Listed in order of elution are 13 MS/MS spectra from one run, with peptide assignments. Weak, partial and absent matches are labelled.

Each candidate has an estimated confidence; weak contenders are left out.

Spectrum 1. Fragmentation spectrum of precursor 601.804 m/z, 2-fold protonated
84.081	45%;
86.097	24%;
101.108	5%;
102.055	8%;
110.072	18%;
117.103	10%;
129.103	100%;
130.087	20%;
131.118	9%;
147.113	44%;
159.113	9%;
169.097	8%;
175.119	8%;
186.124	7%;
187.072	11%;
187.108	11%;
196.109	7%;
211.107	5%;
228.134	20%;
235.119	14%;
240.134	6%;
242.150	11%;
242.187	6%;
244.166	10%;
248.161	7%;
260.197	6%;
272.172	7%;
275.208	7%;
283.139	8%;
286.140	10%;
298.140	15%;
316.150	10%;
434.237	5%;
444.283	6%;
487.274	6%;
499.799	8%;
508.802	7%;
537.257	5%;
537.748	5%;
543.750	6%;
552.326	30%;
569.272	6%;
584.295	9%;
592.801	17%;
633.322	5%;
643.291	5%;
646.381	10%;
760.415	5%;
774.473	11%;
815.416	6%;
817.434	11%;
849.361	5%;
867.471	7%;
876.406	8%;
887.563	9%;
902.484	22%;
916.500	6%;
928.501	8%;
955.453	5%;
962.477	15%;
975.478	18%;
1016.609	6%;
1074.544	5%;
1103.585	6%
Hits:
  VQVEYKGETK and a sodium ion in place of a proton (+21.982 Da), position not fixed by the fragments, probability 90%
Peak identities: 129.103 (y1-H2O); 84.081 (K-NH3 immonium); 147.113 (y1); 130.087 (y1-NH3); 228.134 (b2); 975.478 (y8); 592.801 (precursor-H2O++); 102.055 (E immonium); 876.406 (y7); 248.161 (y2); 211.107 (b2-NH3); 955.453 (b8); 101.108 (K immonium)

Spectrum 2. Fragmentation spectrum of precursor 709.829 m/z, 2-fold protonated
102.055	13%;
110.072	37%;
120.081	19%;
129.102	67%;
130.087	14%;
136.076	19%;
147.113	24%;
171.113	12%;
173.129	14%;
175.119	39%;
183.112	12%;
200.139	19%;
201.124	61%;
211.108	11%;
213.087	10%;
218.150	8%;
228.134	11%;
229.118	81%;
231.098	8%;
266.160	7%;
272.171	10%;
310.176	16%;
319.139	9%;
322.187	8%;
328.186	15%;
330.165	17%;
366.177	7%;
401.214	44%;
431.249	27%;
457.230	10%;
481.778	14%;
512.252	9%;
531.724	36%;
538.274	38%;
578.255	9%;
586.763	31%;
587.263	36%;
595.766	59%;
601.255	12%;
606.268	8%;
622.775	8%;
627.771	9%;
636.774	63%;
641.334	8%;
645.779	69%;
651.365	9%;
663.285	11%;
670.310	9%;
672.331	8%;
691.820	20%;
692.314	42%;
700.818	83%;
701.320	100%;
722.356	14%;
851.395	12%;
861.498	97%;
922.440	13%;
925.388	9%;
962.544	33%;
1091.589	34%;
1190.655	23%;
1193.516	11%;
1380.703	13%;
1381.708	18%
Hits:
  LDHKFDLMYAK + a calcium ion in place of two protons (+37.947 Da) (site open), probability 90%
Peak identities: 701.320 (precursor-H2O++ iso1); 700.818 (precursor-H2O++); 229.118 (b2); 129.102 (y1-H2O); 636.774 (b10++); 201.124 (a2); 595.766 (y9++); 110.072 (H immonium); 587.263 (y9-NH3++); 586.763 (y9-H2O++); 147.113 (y1); 200.139 (y2-H2O); 120.081 (F immonium); 136.076 (Y immonium); 130.087 (y1-NH3); 601.255 (b9++); 211.108 (b2-H2O); 627.771 (b10-H2O++); 512.252 (y4); 925.388 (y7); 218.150 (y2); 366.177 (b3); 266.160 (int HK)

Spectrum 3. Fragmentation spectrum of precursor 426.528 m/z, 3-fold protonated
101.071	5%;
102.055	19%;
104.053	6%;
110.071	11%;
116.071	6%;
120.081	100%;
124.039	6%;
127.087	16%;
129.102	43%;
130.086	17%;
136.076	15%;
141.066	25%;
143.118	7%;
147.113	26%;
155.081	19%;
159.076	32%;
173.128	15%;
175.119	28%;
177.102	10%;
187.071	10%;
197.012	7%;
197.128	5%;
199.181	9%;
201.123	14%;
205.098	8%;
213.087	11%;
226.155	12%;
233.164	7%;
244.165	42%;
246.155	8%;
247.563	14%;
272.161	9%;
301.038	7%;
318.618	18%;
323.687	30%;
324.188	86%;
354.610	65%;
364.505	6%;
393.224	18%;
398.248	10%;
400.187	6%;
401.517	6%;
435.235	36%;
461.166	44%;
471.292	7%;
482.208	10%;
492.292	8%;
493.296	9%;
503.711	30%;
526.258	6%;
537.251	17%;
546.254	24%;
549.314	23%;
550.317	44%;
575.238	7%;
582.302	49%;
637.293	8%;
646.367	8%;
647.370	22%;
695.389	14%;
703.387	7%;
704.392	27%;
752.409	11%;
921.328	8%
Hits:
  GEGPDVDVNLPK, carrying a calcium ion in place of two protons (+37.947 Da) at an undetermined site, probability 40%
Peak identities: 129.102 (y1-H2O); 244.165 (y2); 159.076 (a2); 147.113 (y1); 546.254 (y10++); 102.055 (E immonium); 130.086 (y1-NH3); 537.251 (y10-H2O++); 226.155 (y2-H2O); 187.071 (b2); 921.328 (b9); 471.292 (y4); 364.505 (y10+++)

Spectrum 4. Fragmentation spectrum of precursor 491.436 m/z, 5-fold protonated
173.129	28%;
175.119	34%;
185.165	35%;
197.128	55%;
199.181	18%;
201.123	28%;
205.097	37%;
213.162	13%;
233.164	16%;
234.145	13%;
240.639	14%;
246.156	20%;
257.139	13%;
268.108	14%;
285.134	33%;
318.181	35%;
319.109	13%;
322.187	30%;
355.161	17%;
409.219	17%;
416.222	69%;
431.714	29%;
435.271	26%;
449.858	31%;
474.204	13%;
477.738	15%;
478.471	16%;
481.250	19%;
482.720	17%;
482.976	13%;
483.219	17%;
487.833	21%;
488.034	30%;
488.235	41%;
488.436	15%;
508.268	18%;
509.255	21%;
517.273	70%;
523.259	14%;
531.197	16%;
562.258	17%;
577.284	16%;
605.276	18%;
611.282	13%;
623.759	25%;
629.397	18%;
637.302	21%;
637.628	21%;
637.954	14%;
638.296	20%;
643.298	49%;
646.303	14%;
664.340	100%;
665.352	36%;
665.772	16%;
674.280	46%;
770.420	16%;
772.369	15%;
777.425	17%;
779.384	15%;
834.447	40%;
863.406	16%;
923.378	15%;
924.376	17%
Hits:
  QLFHPEQLITGKEDAANNYAR and a calcium ion in place of two protons (+37.947 Da), position not fixed by the fragments, probability 90%
Peak identities: 643.298 (y17+++); 674.280 (y12++); 488.235 (precursor-NH3^5 iso1); 175.119 (y1); 449.858 (y12+++); 488.034 (precursor-NH3^5); 431.714 (b7-H2O++); 623.759 (y11++); 637.302 (y5); 487.833 (precursor-H2O^5); 509.255 (b4-NH3); 246.156 (y2); 508.268 (b4-H2O); 409.219 (y3); 355.161 (int PEQ); 531.197 (y9++); 665.772 (y12-NH3++); 863.406 (b7-NH3); 488.436 (precursor-NH3^5 iso2); 779.384 (y7); 523.259 (y4)

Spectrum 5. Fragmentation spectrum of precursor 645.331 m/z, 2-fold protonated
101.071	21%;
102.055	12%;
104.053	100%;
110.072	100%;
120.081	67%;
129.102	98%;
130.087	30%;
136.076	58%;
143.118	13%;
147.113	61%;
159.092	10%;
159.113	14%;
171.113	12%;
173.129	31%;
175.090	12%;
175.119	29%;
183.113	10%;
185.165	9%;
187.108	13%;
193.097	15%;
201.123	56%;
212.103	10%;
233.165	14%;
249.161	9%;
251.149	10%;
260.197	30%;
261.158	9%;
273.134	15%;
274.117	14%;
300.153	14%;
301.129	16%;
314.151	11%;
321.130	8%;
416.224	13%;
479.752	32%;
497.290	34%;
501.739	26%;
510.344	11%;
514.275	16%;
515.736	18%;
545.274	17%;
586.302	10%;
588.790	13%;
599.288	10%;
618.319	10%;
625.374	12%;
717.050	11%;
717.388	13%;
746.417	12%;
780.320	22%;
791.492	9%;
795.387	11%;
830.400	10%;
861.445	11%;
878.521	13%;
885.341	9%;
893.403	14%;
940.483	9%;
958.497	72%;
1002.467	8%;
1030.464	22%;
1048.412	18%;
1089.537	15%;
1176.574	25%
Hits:
  ISMPDVDLHLK, carrying a sodium ion in place of a proton (+21.982 Da) at an undetermined site, probability 45%
  ISMPDVDLHIK with a sodium ion in place of a proton (+21.982 Da) (unlocalised), probability 45%
I/L variants: identical fragment masses.
Peak identities, assuming the first: 110.072 (H immonium); 104.053 (M immonium); 129.102 (y1-H2O); 958.497 (y8); 147.113 (y1); 201.123 (b2); 479.752 (y8++); 173.129 (a2); 260.197 (y2); 130.087 (y1-NH3); 1176.574 (y10); 780.320 (b7); 1030.464 (b9); 515.736 (b9++); 545.274 (y9++); 1089.537 (y9); 893.403 (b8); 588.790 (y10++); 510.344 (y4); 314.151 (b3-H2O); 861.445 (y7); 251.149 (int LH); 183.113 (b2-H2O); 940.483 (y8-H2O); 1002.467 (a9)

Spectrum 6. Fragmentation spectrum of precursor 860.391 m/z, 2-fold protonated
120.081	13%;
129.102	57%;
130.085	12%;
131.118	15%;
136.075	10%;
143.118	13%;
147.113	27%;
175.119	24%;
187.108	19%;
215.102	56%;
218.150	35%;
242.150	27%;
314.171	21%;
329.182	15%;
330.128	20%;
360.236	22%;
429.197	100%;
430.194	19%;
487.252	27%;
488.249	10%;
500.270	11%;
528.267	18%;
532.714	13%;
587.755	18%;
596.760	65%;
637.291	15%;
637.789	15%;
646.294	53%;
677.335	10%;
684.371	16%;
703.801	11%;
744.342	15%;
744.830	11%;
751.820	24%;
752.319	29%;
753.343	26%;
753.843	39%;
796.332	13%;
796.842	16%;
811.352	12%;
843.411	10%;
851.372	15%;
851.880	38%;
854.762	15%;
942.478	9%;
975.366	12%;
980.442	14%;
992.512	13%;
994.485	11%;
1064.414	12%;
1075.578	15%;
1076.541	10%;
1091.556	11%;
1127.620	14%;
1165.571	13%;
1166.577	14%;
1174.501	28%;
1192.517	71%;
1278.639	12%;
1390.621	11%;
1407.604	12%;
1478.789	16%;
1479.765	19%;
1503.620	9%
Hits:
  VDVDVPDVNIEGPDAK with a calcium ion in place of two protons (+37.947 Da) (unlocalised), probability 90%
Organism: Homo sapiens
Peak identities: 429.197 (b4); 1192.517 (y11); 596.760 (y11++); 129.102 (y1-H2O); 215.102 (b2); 646.294 (y12++); 753.843 (y14++ iso1); 851.880 (precursor-NH3++); 218.150 (y2); 1174.501 (y11-H2O); 147.113 (y1); 487.252 (y5); 753.343 (y14++); 314.171 (b3); 330.128 (int DVD); 187.108 (a2); 528.267 (b5); 587.755 (y11-H2O++); 637.789 (y12-NH3++); 744.342 (y14-H2O++); 637.291 (y12-H2O++); 130.085 (y1-NH3); 703.801 (y13++); 744.830 (y14-NH3++); 500.270 (a5); 843.411 (y8); 942.478 (y9)

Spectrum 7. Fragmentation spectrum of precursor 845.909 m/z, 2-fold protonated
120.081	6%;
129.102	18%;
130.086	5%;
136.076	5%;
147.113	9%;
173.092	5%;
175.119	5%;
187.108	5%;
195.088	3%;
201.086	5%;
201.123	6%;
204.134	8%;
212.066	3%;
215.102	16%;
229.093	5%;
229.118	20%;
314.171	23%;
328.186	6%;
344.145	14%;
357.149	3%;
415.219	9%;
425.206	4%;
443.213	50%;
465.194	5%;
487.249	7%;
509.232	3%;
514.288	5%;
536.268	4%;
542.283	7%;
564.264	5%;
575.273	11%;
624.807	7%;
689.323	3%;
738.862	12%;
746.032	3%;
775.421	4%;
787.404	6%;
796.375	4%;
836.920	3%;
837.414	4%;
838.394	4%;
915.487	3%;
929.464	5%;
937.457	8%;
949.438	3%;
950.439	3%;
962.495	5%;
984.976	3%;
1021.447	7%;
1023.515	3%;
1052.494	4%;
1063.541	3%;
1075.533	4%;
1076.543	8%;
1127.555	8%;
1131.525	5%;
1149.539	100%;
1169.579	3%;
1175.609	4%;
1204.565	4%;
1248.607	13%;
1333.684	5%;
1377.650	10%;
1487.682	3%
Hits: no reliable match

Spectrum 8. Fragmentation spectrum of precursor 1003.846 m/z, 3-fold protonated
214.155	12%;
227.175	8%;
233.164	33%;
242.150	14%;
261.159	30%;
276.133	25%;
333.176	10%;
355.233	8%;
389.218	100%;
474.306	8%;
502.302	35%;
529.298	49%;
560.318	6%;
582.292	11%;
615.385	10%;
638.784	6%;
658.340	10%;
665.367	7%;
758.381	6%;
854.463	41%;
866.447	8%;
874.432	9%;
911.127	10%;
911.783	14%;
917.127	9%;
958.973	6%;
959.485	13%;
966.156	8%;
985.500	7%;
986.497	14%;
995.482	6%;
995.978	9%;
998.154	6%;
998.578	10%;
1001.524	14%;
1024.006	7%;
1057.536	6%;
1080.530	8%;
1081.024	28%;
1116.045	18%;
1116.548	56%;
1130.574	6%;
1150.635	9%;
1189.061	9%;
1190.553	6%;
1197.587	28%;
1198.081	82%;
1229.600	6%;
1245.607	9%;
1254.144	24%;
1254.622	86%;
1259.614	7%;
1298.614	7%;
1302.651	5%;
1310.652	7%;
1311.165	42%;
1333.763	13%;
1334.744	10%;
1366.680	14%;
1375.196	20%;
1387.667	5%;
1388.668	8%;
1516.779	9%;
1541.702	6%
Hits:
  IFQILYANEGESKKEQ[Deamidated]EFPVEPVGEK, probability 98%
Mods: deamidation on Q16
Formula: C137H209N31O45
Bonds covered: 19 of 25
Organism: Homo sapiens
Order not fixed by the main ion series: G10-E11, S12-K13, P19-V20, P22-V23, G24-K26
Peak identities: 389.218 (b3); 1254.622 (y22++); 1198.081 (y21++); 1116.548 (y20++); 529.298 (y5); 1311.165 (y23++); 854.463 (y8); 502.302 (b4); 233.164 (a2); 261.159 (b2); 1081.024 (y19++); 276.133 (int FQ); 1375.196 (y24++); 1001.524 (y9); 242.150 (int QI); 1366.680 (y24-NH3++); 959.485 (y17++); 214.155 (int QI-CO); 615.385 (b5); 658.340 (y6); 333.176 (y3); 1189.061 (y21-H2O++); 917.127 (y24+++); 1245.607 (y22-H2O++); 1516.779 (y13); 995.978 (b17-H2O++); 227.175 (int IL); 966.156 (y25+++); 355.233 (int QIL); 1388.668 (y12); 866.447 (y15++); 474.306 (a4); 1259.614 (y11); 1024.006 (y18++); 1130.574 (y10); 998.154 (precursor-NH3+++); 1302.651 (y23-NH3++)

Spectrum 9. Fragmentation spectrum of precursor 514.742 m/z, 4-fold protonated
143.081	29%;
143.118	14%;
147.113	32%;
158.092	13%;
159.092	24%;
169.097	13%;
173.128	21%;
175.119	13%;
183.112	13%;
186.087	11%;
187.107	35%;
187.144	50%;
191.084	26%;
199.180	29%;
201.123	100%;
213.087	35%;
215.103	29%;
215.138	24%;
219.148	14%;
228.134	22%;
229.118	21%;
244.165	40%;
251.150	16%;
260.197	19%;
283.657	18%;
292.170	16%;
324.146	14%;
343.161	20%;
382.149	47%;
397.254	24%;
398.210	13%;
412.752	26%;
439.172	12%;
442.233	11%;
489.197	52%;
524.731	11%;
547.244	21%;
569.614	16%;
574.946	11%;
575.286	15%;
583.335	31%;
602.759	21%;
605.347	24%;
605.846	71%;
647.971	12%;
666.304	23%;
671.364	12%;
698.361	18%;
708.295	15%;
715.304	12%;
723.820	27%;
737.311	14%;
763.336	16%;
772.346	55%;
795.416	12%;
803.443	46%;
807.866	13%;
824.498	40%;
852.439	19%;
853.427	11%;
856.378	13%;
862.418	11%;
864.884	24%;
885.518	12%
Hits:
  VDINAPDVDVQGPDWHLK with a calcium ion in place of two protons (+37.947 Da); the site is not settled, probability 90%
Peak identities: 772.346 (y13++); 187.107 (a2); 147.113 (y1); 583.335 (y4); 215.103 (b2); 723.820 (y12++); 397.254 (y3); 159.092 (W immonium); 864.884 (y15++); 666.304 (y11++); 343.161 (int DIN); 260.197 (y2); 852.439 (y7); 283.657 (y4-NH3++); 698.361 (y5); 763.336 (y13-H2O++); 292.170 (y4++); 807.866 (y14++); 856.378 (y15-NH3++); 398.210 (y6++); 795.416 (y6); 715.304 (y12-NH3++); 439.172 (int DWH); 442.233 (b4)

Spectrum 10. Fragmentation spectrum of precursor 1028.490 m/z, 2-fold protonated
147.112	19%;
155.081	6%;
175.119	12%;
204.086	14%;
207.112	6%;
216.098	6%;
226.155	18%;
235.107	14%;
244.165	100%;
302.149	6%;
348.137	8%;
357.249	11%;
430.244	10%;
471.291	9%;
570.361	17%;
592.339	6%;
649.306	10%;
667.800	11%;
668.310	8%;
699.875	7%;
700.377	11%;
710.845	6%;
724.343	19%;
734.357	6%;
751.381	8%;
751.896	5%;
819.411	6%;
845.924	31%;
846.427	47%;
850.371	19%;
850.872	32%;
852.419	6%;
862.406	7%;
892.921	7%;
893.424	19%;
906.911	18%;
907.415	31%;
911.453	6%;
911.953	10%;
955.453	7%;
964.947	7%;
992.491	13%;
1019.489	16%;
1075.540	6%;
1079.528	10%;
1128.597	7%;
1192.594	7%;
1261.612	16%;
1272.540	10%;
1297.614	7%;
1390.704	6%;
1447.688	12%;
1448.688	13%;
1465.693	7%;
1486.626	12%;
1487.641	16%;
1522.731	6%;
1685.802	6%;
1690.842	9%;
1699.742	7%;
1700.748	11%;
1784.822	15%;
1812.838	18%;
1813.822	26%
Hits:
  FSMPGFKGEGPDVDVNLPK with a sodium ion in place of a proton (+21.982 Da) (unlocalised), probability 90%
Organism: Homo sapiens
Peak identities: 244.165 (y2); 846.427 (y16++ iso1); 850.872 (b16++ iso1); 907.415 (b17++ iso1); 845.924 (y16++); 850.371 (b16++); 147.112 (y1); 906.911 (b17++); 226.155 (y2-H2O); 1812.838 (b17); 570.361 (y5); 1487.641 (b14 iso1); 1261.612 (y12); 1019.489 (precursor-H2O++); 1784.822 (a17); 235.107 (b2); 1486.626 (b14); 357.249 (y3); 1700.748 (b16 iso1); 911.953 (y17++ iso1); 430.244 (int PGFK); 471.291 (y4); 1690.842 (y16); 348.137 (b3-H2O); 955.453 (b18++); 1699.742 (b16); 911.453 (y17++); 155.081 (int PG); 302.149 (int PGF); 1075.540 (y10); 207.112 (a2); 852.419 (b8)

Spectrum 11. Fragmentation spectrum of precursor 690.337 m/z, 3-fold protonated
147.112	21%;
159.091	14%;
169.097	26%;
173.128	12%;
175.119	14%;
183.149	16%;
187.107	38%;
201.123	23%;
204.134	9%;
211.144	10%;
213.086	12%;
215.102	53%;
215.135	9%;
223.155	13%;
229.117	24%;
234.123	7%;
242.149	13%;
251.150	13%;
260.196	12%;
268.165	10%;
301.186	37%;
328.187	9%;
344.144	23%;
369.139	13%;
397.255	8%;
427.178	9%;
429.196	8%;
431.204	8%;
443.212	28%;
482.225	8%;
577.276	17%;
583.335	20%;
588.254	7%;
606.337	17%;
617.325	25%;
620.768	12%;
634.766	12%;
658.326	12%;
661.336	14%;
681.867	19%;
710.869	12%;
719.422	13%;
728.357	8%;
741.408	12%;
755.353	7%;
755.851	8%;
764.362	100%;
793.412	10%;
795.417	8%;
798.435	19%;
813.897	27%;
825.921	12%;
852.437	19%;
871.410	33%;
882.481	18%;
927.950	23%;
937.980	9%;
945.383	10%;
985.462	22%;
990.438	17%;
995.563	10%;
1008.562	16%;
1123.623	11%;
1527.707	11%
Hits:
  VDIDVPDVDVQGPDWHLK with a sodium ion in place of a proton (+21.982 Da) (unlocalised), probability 90%
Organism: Homo sapiens
Peak identities: 764.362 (y13++); 215.102 (b2); 187.107 (a2); 871.410 (y15++); 443.212 (b4); 813.897 (y14++); 229.117 (int DI); 201.123 (int DI-CO); 927.950 (y16++); 344.144 (int DID); 985.462 (y17++); 147.112 (y1); 583.335 (y4); 852.437 (y7); 990.438 (b9); 159.091 (W immonium); 223.155 (int HL-CO); 251.150 (int HL); 260.196 (y2); 213.086 (int PD); 658.326 (y11++); 1527.707 (y13); 427.178 (int DVPD); 328.187 (b3); 755.851 (y13-NH3++); 795.417 (y6); 397.255 (y3); 755.353 (y13-H2O++)

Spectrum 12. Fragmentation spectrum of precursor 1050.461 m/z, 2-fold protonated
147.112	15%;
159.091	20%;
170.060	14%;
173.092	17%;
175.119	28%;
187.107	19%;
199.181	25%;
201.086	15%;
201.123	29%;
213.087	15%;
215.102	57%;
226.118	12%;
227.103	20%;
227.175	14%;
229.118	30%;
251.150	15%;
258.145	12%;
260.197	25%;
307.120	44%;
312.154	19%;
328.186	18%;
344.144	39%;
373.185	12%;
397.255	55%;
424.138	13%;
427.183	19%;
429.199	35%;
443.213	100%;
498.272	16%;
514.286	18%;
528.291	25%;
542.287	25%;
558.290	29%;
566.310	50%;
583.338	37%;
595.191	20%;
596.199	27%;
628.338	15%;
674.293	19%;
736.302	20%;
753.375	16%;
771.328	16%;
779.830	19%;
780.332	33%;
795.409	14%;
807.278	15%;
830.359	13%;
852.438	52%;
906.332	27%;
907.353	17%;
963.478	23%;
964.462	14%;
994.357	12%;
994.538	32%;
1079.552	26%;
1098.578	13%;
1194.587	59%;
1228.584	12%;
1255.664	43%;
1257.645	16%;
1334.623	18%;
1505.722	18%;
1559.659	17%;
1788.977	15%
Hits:
  VDIDVPDVDVQGPDWHLK plus an iron(III) ion in place of three protons (+52.911 Da), site not determined, probability 90%
Organism: Homo sapiens
Peak identities: 1194.587 (y10); 215.102 (b2); 397.255 (y3); 852.438 (y7); 566.310 (y4-NH3); 583.338 (y4); 429.199 (int DVDV); 906.332 (b8); 1079.552 (y9); 260.197 (y2); 963.478 (y8-NH3); 159.091 (W immonium); 595.191 (b5); 187.107 (a2); 427.183 (int PDVD); 312.154 (int VPD); 1505.722 (y13); 328.186 (b3); 753.375 (y13++); 147.112 (y1); 807.278 (b7); 795.409 (y6)

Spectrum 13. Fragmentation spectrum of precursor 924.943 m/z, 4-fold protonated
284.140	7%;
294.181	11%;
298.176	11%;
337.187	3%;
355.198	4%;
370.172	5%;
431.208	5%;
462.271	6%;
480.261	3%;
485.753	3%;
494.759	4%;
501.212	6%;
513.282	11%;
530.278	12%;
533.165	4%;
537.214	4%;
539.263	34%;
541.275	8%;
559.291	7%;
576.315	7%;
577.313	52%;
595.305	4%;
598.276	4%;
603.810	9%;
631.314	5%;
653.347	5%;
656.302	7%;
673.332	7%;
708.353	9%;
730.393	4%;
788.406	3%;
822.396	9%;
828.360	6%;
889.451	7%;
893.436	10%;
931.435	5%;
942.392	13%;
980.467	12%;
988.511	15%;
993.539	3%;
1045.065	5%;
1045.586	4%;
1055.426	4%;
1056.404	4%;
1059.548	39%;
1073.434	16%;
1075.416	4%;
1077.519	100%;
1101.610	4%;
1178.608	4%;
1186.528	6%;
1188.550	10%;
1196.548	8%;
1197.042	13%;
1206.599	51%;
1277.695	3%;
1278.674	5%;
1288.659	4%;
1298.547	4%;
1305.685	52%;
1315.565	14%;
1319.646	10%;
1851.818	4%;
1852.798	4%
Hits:
  KIGYNPDTVAFVPISGWN[Deamidated]GDNMLEPSANMPWFK, probability 80%
  KIGYNPDTVAFVPISGWNGDN[Deamidated]MLEPSANMPWFK, probability 15%
Same sequence; the site is what is uncertain.
Peak identities, assuming the first: 1077.519 (y9); 577.313 (y4); 1305.685 (b12); 1059.548 (b10); 539.263 (y9++); 988.511 (b9); 1197.042 (y21++ iso1); 980.467 (y8); 530.278 (b10++); 294.181 (y2); 298.176 (int PIS); 1188.550 (y10-H2O); 1319.646 (y11); 893.436 (y7); 822.396 (y6); 708.353 (y5); 603.810 (b11++); 1196.548 (y21++); 541.275 (int PISGW); 656.302 (int PISGWN[Deamidated]); 559.291 (b5-NH3); 576.315 (b5); 284.140 (int PW); 462.271 (b4); 501.212 (int PSANM); 370.172 (int PSAN); 631.314 (int PDTVAF); 653.347 (b12++); 431.208 (int PWF); 355.198 (int PISG); 1851.818 (y16); 494.759 (b9++); 1288.659 (b12-NH3); 1277.695 (a12); 485.753 (b9-H2O++); 480.261 (y3); 337.187 (b6++)

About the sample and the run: The study's record names Homo sapiens and Mus musculus. Digestion: trypsin. MS/MS acquired on Q Exactive.